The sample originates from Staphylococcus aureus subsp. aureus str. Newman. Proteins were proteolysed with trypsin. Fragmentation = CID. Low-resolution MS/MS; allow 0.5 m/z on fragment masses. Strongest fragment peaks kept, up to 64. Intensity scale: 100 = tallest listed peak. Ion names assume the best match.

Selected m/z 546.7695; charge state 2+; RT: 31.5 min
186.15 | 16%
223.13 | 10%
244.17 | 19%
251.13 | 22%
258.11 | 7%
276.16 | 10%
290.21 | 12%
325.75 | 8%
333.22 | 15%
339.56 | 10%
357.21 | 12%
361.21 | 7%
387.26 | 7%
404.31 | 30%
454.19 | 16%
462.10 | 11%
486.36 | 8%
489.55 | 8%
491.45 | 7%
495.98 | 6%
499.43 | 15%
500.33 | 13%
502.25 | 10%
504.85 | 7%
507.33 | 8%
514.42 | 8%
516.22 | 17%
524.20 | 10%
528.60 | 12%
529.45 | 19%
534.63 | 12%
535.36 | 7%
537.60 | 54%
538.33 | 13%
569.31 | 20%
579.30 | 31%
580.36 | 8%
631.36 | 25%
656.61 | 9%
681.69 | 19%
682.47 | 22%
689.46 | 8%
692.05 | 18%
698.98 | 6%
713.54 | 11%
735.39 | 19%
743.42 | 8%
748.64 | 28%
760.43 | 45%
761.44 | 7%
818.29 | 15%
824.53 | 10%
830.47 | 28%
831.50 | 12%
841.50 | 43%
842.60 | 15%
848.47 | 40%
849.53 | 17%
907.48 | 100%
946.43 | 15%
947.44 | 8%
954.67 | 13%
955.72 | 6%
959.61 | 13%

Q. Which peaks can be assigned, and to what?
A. y4 502.25 | y5 631.36 | y6 760.43 | y7 907.48 | b2 186.15 | b3 333.22 | b4 462.10 | b7 818.29 | b8 946.43 | y2-NH3 258.11 | y6-NH3 743.42 | precursor-H2O++ 537.60 | y6 isotope 761.44 | b8 isotope 947.44

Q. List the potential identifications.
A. [+57.0215]-GAFEENIQK (prob. 0.85); or another sequence or form (prob. 0.15)

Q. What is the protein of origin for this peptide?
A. ATP-dependent Clp protease ATP-binding subunit ClpL (clpL, Q99R88), residues 173 to 181.

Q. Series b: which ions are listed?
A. b2, b3, b4, b7 and b8.

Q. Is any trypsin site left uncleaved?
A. Missed sites: 0.

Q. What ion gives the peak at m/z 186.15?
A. The ion observed at m/z 186.15 is b2. It represents the first 2 residues (GA), charge 1+.